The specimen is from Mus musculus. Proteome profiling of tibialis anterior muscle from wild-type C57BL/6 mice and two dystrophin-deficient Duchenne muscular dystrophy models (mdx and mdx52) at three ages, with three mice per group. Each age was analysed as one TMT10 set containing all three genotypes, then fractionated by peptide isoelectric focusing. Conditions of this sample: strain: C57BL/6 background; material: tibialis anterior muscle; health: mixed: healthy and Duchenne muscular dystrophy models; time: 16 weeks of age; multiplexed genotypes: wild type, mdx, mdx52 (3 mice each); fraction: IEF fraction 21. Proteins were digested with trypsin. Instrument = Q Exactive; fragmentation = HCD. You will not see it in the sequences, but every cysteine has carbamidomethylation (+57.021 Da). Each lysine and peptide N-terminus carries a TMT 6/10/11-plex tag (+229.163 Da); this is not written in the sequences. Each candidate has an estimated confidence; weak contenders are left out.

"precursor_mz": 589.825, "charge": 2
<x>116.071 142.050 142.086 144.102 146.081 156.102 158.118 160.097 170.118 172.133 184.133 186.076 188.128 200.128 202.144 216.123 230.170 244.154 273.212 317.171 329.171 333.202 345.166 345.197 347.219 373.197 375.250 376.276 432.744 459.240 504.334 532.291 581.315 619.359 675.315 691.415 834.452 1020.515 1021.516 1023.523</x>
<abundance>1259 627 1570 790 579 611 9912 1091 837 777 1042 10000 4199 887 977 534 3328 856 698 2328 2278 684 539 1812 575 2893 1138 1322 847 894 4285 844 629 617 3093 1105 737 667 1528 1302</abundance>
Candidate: DNTDGAK
P(correct): 0.98
Chemical formula: C43[13C]8H85N11[15N]2O18
Monoisotopic mass: 1177.6345 Da
Cleavages seen: 5 of 6
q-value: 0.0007
From protein: Laminin subunit gamma-1 (Lamc1, P02468)
Location: 370-376
Neutral mass: 1177.635 Da
Order not fixed by the main ion series: G5-A6
Ion assignments: tag ion 230.17 | b1 345.20 | y1 376.28 | b2 459.24 | y3 504.33 | a3 532.29 | precursor-NH3^2 581.32 | y4 619.36 | b4 675.32 | y6 834.45